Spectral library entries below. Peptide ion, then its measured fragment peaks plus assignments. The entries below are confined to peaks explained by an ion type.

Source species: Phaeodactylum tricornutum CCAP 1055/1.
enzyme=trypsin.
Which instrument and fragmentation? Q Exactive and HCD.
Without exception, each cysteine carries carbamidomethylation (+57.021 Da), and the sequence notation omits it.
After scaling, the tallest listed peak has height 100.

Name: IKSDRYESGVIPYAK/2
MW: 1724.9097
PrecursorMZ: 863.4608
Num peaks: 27
130.083 8 y1-NH3
136.073 3 immonium Y
147.112 15 y1
185.054 5 internal SD-H2O
200.139 8 y2-H2O
203.065 4 internal SD
218.149 54 y2
233.127 31 internal PY-CO
261.122 38 internal PY
332.159 36 internal PYA
381.211 17 y3
460.256 4 y4-H2O
478.264 100 y4
518.753 5 b9(2+)
559.281 3 b10-H2O(2+)
568.289 17 b10(2+)
591.347 7 y5
600.344 2 b5
624.828 6 b11(2+)
673.354 3 b12(2+)
1036.502 10 b9
1107.574 23 a10
1118.543 3 b10-NH3
1135.569 41 b10
1220.657 68 a11
1231.635 2 b11-NH3
1248.651 46 b11
Match probability: 0.98

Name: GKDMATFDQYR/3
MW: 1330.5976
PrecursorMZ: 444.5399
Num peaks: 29
101.071 4 immonium Q
120.081 100 immonium F
136.076 13 immonium Y
158.093 8 y1-NH3
173.093 4 internal AT
175.119 24 y1
186.124 10 b2
219.080 9 internal DM-CO
235.109 4 internal FD-CO
244.094 9 internal DQ
247.075 5 internal DM
263.103 4 internal FD
283.141 9 b3-H2O
301.151 9 b3
318.113 7 internal DMA
321.157 11 y2-NH3
338.183 16 y2
419.159 5 internal DMAT
432.191 13 b4
448.231 5 y3-H2O
449.215 20 y3-NH3
466.242 57 y3
503.227 7 b5
563.256 6 y4-H2O
564.240 10 y4-NH3
581.269 73 y4
586.269 11 b6-H2O
728.338 30 y5
829.383 6 y6
Match probability: 0.99